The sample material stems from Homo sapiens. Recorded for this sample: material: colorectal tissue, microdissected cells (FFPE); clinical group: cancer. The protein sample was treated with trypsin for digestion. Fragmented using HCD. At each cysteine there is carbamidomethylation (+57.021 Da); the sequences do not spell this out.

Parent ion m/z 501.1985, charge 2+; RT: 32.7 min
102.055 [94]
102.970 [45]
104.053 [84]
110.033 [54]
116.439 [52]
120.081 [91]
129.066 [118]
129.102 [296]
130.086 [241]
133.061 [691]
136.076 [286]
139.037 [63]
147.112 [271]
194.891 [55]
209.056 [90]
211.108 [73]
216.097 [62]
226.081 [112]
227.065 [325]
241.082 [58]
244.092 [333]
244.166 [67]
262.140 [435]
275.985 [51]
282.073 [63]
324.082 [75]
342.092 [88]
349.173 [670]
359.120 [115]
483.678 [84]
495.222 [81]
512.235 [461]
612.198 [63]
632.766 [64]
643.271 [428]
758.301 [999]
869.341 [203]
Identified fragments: {"147.112": "y1", "262.140": "y2", "349.173": "y3", "512.235": "y4", "643.271": "y5", "758.301": "y6", "244.092": "b2", "359.120": "b3", "129.102": "y1-H2O", "130.086": "y1-NH3", "869.341": "y7-NH3", "226.081": "b2-H2O", "227.065": "b2-NH3", "342.092": "b3-NH3", "216.097": "a2", "104.053": "immonium M", "136.076": "immonium Y"}
Interpretation: DQDMYSDK [secure, 99%]
Modifications: none; Formula: C40H60N10O18S; Precursor error: +1.7 ppm; Matched intensity: 73%; Bond coverage: 6 of 7; From protein: Oxysterol-binding protein-related protein 8 (OSBPL8, Q9BZF1); Residues whose order the peaks leave open: D1-Q2